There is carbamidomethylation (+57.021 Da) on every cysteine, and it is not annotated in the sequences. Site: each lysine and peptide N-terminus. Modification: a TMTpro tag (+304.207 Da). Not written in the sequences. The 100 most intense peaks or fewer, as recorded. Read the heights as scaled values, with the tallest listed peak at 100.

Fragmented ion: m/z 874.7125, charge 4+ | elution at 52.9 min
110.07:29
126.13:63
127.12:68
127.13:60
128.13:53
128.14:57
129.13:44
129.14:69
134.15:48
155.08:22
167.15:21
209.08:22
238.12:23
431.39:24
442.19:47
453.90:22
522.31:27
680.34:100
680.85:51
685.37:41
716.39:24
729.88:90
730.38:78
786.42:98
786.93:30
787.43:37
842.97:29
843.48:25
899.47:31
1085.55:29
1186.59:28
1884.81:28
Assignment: GFYGHQLHDVLIAPGTADLTADVDFSYLR
Chance of being right: 0.90
Modified residues: only the fixed ones
Elemental formula: C154[13C]7H240N38[15N]2O47
Intensity explained: 86%
Cleavages seen: 7 of 28
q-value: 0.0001
From protein: Protein arginine methyltransferase NDUFAF7, mitochondrial (Ndufaf7, Q9CWG8)
Position in protein: 308-336
Taxon: Mus musculus
Neutral mass: 3494.821 Da
Annotation: {"685.37": "y5", "899.47": "y7", "1186.59": "y10", "680.34": "b9^2", "453.90": "b9^3", "729.88": "b10^2", "786.42": "b11^2", "842.97": "b12^2", "155.08": "int PG", "442.19": "int PGTAD", "110.07": "H immonium", "126.13": "reporter", "127.12": "reporter", "127.13": "reporter", "128.13": "reporter", "128.14": "reporter", "129.13": "reporter", "129.14": "reporter", "134.15": "reporter", "680.85": "b9^2 isotope", "730.38": "b10^2 isotope", "786.93": "b11^2 isotope", "787.43": "b11^2 2nd isotope", "843.48": "b12^2 isotope"}

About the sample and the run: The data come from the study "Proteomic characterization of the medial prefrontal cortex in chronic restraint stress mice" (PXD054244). Sample origin: Mus musculus. Enzyme used for proteolysis: trypsin. What were the spectra measured on? Orbitrap Fusion Lumos.